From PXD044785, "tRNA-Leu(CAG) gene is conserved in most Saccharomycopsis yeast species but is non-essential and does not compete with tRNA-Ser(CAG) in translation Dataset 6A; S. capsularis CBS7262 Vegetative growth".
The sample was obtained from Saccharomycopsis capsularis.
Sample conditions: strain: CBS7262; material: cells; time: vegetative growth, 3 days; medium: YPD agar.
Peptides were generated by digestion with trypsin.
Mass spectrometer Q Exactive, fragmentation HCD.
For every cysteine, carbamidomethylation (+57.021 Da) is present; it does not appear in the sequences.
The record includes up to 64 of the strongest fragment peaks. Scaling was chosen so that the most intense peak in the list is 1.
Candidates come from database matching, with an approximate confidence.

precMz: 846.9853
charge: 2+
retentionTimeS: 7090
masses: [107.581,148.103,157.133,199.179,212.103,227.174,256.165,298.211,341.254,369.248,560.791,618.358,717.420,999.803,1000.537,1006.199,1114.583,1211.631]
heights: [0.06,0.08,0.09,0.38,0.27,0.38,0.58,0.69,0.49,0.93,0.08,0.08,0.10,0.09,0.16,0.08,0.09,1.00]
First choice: IIAAIPNPADVVAVSSR (99%)
Modifications: none
Chemical formula: C75H129N21O23
Mass error: -0.6 ppm
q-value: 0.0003
From protein: Small ribosomal subunit protein uS2 (RPS0, A0AAV5QVG1)
Position in protein: 63-79
Precursor neutral mass: 1691.956 Da
Assigned peaks: 618.358 [y6+], 717.420 [y7+], 1000.537 [y10+], 1114.583 [y11+], 1211.631 [y12+], 227.174 [b2+], 298.211 [b3+], 369.248 [b4+], 199.179 [a2+], 341.254 [a4+], 212.103 [internal-PN], 256.165 [internal-IAA]